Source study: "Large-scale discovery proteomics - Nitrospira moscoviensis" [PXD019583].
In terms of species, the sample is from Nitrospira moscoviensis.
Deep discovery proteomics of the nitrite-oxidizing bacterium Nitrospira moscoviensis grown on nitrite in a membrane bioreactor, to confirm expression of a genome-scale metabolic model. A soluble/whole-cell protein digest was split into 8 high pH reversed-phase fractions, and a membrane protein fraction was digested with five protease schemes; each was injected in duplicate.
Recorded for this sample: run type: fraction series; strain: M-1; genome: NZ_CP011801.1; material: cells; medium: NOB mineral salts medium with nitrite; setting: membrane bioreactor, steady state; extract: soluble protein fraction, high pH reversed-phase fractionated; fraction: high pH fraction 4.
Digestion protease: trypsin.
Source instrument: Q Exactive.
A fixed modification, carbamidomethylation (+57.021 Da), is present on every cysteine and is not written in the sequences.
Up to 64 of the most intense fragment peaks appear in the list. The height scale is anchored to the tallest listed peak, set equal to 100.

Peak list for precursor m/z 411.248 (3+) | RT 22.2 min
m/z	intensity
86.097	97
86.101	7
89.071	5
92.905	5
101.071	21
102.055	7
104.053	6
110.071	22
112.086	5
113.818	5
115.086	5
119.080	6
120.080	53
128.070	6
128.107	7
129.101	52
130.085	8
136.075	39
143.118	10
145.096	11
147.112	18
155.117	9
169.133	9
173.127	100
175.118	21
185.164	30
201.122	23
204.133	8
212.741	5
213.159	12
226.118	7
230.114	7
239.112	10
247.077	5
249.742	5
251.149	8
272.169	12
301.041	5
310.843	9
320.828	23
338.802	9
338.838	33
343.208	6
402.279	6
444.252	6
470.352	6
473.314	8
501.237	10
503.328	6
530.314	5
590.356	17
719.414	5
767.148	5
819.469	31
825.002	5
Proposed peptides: {"TVVITQSSIRK": 0.99}
Calculated mass: 1230.7296 Da
Intensity explained: 45%
Backbone bonds with an ion: 5 of 10
Source protein: Putative Helicase (C-terminal) (NITMOv2_2415, A0A0K2GCZ6)
Protein positions: 125-135
Taxon: Nitrospira moscoviensis
Residues the ladder does not order: T1-V2, V3-I4, T5-Q6, S8-R10
Peak assignments:
- y1, 147.11
- y4, 503.33
- y5, 590.36
- y7, 819.47
- b2, 201.12
- y1-H2O, 129.10
- y1-NH3, 130.09
- a2, 173.13
- internal-SSIR, 444.25
- L/I immonium, 86.10
- Q immonium, 101.07
- R-NH3 immonium, 112.09